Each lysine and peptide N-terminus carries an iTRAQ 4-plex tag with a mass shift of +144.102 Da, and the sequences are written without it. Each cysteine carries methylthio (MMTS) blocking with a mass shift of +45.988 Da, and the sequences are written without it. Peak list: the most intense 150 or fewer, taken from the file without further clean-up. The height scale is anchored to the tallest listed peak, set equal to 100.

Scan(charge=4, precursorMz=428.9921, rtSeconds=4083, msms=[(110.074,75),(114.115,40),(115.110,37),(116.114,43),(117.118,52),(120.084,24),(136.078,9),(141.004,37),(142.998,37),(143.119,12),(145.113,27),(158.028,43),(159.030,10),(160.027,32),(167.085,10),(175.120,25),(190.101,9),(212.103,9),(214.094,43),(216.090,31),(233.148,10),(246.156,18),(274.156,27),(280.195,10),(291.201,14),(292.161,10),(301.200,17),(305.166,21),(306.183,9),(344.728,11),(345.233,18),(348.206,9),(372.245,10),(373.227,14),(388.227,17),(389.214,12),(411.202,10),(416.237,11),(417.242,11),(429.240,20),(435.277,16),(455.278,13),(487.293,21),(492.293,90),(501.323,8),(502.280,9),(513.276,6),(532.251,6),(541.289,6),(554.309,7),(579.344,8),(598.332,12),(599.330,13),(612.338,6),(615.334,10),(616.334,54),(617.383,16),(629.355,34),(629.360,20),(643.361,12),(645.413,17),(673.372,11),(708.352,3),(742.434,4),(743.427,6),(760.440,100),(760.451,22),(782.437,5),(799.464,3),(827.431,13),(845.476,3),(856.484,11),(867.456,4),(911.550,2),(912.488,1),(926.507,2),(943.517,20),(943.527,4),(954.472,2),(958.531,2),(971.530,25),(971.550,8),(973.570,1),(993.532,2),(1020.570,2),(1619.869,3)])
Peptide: EVKDPNLHGIFR [confident]
PTMs: only the fixed ones | Molecular formula: C72[13C]6H125N21[15N]2O20 | Matched intensity: 46% | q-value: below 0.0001 | Source protein: VOC domain-containing protein (DN052_14790, A0A2W1JZX0) | Position in protein: 96-107 | Order taken from the database: I10-F11
Fragment assignments:
175.120,y1
435.277,y3
492.293,y4
629.355,y5
742.434,y6
856.484,y7
274.156,b1
373.227,b2
645.413,b3
760.440,b4
971.550,b6
305.166,y2-NH3
612.338,y5-NH3
743.427,b4-NH3
246.156,a1
345.233,a2
599.330,KDPN internal
110.074,immonium H
120.084,immonium F
114.115,tag reporter
115.110,tag reporter
116.114,tag reporter
117.118,tag reporter

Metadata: organism=Acidithiobacillus ferrooxidans ATCC 53993. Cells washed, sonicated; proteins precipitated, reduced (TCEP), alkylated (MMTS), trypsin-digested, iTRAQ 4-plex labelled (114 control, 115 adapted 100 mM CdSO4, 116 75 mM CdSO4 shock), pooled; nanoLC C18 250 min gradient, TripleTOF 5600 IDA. Recorded for this sample: strain: ATCC 53993; material: cells; itraq mix: control (114), adapted to 100 mM CdSO4 (115), 60 min shock in 75 mM CdSO4 (116). Protein digestion was performed with trypsin. Tandem mass spectra were obtained on TripleTOF 5600.